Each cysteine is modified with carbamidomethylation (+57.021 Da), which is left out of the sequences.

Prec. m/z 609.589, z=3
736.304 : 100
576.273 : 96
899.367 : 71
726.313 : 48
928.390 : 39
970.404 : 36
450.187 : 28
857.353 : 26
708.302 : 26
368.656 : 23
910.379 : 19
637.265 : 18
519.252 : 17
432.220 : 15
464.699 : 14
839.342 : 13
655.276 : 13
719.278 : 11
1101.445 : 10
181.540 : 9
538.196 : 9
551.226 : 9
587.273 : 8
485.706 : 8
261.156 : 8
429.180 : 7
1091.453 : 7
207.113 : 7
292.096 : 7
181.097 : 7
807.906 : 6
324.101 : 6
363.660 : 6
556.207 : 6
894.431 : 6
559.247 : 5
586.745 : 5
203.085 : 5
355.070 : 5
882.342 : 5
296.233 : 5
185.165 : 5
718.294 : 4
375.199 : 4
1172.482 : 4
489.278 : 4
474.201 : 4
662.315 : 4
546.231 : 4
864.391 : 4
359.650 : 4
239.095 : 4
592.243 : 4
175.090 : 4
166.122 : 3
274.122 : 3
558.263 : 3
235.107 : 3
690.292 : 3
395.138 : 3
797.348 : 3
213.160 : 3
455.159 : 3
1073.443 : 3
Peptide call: SGM[+15.9949]YTVAMAYCGSGNNK
Chance of being right: 0.99
Matched intensity: 87%
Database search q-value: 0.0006
Order taken from the database: S1-M3, N16-K17
Assignments:
ion	m/z
y2	261.156
y3	375.199
y4	432.220
y5	519.252
y6	576.273
y7	736.304
y7(2+)	368.656
y8	899.367
y8(2+)	450.187
y9	970.404
y9(2+)	485.706
y10	1101.445
y10(2+)	551.226
y11	1172.482
y11(2+)	586.745
b3	292.096
b4	455.159
b5	556.207
b6	655.276
b7	726.313
b8	857.353
b9	928.390
b10	1091.453
y6-H2O	558.263
y6-NH3	559.247
y7-H2O	718.294
y7-NH3	719.278
y7-H2O(2+)	359.650
y8-NH3	882.342
b5-H2O	538.196
b6-H2O	637.265
b7-CH4SO	662.315
b7-H2O	708.302
b8-H2O	839.342
b9-CH4SO	864.391
b9-H2O	910.379
b10-H2O	1073.443
AM-CO internal	175.090
AM internal	203.085
AY-CO internal	207.113
AY internal	235.107
AMA internal	274.122
YC internal	324.101
AYC internal	395.138

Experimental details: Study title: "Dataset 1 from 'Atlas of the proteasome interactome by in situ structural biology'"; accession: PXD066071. The specimen is from Homo sapiens. In situ photo-crosslinking (SDA, UV) of HCT116 cells with a tagged proteasome subunit, followed by pull-down and crosslinking mass spectrometry to map proteasome interactions. These runs are size-exclusion fractions of enriched crosslinked peptides from the 26S proteasome, measured with a BoxCar method. Sample details: treatment: in situ SDA crosslinking with UV; fraction: SEC fraction 10. Protease: trypsin. Measured on Orbitrap Eclipse.